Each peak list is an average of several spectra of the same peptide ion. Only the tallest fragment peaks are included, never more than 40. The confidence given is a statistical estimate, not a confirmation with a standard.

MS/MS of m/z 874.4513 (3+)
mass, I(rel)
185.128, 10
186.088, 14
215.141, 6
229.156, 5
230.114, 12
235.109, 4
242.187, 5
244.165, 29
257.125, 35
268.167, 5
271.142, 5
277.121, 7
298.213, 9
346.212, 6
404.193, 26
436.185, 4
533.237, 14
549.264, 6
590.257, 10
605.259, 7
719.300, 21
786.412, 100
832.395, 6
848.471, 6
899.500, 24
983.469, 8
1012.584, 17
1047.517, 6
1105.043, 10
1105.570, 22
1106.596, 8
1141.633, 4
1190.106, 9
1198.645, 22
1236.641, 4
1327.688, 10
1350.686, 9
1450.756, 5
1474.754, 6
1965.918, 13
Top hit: ANAKFEVK(+45.99)AAAFEGELIPASQIDR
Est. probability: 90%
Runners-up: none found
Explained intensity: 45% | Taxon: Escherichia coli | Order not fixed by the main ion series: A1-N2, K4-A11, P18-R24
Interpreted peaks:
ion	m/z
y7	786.412
y8	899.500
y9	1012.584
y10	1141.633
y11	1198.645
y12	1327.688
y13	1474.754
b2	186.088
b3	257.125
int. FE	277.121

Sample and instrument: This sample is of Escherichia coli origin. The peptide ions were fragmented by HCD.